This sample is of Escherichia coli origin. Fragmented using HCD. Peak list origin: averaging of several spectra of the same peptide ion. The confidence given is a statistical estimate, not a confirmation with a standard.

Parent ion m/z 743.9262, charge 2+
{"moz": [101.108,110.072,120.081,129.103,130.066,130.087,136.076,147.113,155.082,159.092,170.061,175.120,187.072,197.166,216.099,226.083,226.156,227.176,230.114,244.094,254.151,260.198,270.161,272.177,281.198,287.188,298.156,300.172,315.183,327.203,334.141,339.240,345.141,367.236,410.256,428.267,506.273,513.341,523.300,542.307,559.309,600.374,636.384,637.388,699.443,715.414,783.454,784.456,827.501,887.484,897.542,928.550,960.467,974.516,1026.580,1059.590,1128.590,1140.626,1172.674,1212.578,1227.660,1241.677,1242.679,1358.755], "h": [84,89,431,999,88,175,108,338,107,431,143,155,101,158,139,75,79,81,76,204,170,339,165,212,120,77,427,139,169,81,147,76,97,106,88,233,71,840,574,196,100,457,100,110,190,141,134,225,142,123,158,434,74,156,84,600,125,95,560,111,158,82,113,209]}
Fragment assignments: 147.113 y(1) | 260.198 y(2) | 513.341 y(5) | 600.374 y(6) | 699.443 y(7) | 827.501 y(8) | 928.550 y(9) | 1059.590 y(10) | 1172.674 y(11) | 1358.755 y(12) | 315.183 b(2) | 428.267 b(3) | 559.309 b(4) | 887.484 b(7) | 974.516 b(8) | 1128.590 b(10) | 1227.660 b(11) | 129.103 y(1)-H2O | 130.087 y(1)-NH3 | 298.156 b(2)-NH3 | 410.256 b(3)-H2O | 101.108 a(1) | 287.188 a(2) | 155.082 PG internal | 230.114 TQ internal | 254.151 PGV internal | 272.177 WI-CO internal | 300.172 WI internal | 367.236 PGVI internal | 159.092 immonium W
Sequences that fit:
  KWIMTQVSPGVIK (99%)
Mods: none; Formula: C69H115N17O17S; Monoisotopic mass: 1485.8378 Da; Explained intensity: 63%; Backbone bonds with an ion: 11 of 12; Stretches of unproven order: P9-G10